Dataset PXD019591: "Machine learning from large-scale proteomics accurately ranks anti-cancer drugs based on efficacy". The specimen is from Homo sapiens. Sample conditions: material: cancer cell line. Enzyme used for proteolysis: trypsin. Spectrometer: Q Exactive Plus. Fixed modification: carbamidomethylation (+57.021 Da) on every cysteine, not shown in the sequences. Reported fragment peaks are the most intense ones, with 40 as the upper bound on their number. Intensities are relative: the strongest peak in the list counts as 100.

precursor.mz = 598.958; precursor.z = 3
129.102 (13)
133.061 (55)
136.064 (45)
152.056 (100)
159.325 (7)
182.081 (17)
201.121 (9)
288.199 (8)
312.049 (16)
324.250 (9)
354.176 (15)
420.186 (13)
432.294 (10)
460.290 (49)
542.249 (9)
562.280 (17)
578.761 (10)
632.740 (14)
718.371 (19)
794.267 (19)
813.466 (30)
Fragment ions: y1 (133.061), b4 (460.290), b7 (813.466), a4 (432.294), internal-PQQ (354.176)
Putative peptide: KLFAPQQILQCS[+79.9663]PAN
Conf.: 0.60
Observed mass: 1793.852 Da